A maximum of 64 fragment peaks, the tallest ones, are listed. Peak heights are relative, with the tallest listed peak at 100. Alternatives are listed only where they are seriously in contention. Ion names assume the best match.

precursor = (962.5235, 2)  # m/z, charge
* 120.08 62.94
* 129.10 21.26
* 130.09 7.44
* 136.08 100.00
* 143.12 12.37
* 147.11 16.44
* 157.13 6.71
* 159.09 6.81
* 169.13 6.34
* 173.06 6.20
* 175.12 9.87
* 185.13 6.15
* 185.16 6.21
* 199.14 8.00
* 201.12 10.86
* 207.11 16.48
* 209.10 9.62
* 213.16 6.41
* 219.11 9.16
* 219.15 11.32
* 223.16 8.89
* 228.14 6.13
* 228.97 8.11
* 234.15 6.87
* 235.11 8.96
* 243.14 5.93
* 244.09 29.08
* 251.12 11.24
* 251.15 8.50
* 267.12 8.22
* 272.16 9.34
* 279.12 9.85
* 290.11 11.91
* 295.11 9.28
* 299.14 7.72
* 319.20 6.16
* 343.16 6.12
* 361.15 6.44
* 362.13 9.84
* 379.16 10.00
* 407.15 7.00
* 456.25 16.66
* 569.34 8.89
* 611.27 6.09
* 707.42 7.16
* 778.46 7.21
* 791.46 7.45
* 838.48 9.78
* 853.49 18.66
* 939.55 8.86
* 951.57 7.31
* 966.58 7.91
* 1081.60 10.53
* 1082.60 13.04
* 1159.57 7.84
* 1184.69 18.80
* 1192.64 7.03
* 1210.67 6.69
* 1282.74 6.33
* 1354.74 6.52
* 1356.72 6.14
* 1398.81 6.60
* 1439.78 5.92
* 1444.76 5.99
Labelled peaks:
mz,ion
147.11,y1 +K
234.15,y2 +S
1184.69,y10
1398.81,y12 +TL
129.10,y1-H2O
130.09,y1-NH3
290.11,b3-H2O
707.42,internal-PVHLIF
120.08,immonium F
136.08,immonium Y
Shortlist: {"GSYFATLPVHLIFMLSK": 0.90}
Modified residues: none
Precursor mass error: -0.2 ppm
Matched intensity: 35%
Cleavages seen: 4 of 16
Observed mass: 1923.032 Da

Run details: Recorded for this sample: organism: Metallosphaera javensis; material: whole cells; treatment: none (host monoculture). The peptides result from digestion with trypsin. How were the spectra acquired? On Orbitrap Exploris 480, using HCD.